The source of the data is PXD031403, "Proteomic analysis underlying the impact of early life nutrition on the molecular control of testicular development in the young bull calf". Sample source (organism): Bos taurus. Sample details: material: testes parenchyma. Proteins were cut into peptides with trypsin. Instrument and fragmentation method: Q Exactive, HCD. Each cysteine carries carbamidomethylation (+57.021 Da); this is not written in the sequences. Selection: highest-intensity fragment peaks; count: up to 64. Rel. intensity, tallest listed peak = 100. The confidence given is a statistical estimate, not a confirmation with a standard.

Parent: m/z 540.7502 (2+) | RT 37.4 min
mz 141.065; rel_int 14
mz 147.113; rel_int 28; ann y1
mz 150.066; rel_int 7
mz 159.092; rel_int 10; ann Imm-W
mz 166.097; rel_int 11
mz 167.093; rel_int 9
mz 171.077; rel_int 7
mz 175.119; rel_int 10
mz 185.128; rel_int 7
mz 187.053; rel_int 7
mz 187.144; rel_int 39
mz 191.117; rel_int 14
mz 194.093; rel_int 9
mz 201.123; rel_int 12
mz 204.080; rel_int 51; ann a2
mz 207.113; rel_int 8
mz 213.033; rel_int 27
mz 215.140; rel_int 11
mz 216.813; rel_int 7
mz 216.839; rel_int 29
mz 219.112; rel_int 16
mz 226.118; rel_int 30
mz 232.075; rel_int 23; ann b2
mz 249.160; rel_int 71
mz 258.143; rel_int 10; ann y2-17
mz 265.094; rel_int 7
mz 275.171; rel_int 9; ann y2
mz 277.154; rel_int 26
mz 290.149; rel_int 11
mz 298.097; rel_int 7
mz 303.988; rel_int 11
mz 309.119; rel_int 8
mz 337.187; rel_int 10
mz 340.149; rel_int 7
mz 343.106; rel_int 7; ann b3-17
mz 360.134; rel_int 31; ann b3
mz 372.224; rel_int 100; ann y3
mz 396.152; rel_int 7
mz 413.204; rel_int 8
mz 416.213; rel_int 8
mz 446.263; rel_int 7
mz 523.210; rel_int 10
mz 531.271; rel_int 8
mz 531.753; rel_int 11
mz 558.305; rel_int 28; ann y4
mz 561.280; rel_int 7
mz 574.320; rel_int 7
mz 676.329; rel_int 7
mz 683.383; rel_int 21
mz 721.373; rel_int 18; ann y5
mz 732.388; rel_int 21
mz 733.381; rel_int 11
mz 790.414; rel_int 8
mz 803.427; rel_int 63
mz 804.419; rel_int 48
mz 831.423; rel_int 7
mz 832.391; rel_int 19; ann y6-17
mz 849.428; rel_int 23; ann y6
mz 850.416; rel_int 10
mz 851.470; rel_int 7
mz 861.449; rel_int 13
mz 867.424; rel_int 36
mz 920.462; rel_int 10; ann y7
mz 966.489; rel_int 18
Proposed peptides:
* CAQYWPQK (99%)
PTMs: only the fixed ones
Monoisotopic mass: 1079.4859 Da
Cleavages seen: 7 of 7
Protein's organism: Bos taurus
Order taken from the database: none
Probably co-isolated: IYAGTGALEGK, 2+, precursor 540.29. Ions: 277.154 b2, 446.263 y4, 574.320 y6, 732.388 y8, 803.427 y9, 966.489 y10